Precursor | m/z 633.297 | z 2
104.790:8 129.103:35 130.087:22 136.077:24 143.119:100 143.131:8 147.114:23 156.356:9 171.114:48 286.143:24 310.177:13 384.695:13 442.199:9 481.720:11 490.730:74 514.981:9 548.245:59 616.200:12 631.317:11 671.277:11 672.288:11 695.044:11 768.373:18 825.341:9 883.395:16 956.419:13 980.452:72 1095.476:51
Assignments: y1 +K at 147.114, y2 +Y at 310.177, y5 +ASY at 631.317, y6 +H at 768.373, y6++ at 384.695, y7 +D at 883.395, y7++ at 442.199, y8 +P at 980.452, y8++ at 490.730, y9 +D at 1095.476, y9++ at 548.245, b2 +AV at 171.114, b3 +D at 286.143, b9 at 956.419, y1-H2O at 129.103, y1-NH3 at 130.087, y8-H2O++ at 481.720, a2 at 143.119, imm Y at 136.077
Sequence: AVDPDHASYYK
Conf.: 0.99
PTMs: none
Molecular formula: C57H80N14O19
Monoisotopic mass: 1264.5724 Da
Protein match: Zinc transport system substrate-binding protein (SAMN02745219_02043, A0A1M6HM04)
Residues: 168-178
Precursor neutral mass: 1264.579 Da
Termini: one end was not made by the enzyme
Stretches of unproven order: A1-V2, A7-Y9

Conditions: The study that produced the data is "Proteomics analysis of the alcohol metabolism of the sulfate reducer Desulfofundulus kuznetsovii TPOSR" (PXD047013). Source organism: Desulfofundulus sp. TPOSR. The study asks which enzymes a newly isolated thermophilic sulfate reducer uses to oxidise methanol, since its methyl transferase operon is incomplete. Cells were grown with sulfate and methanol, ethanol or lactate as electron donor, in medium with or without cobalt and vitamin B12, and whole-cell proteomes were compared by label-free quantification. Protein cleavage by trypsin. Fragmentation was carried out by HCD, with Orbitrap Exploris 480 as the instrument.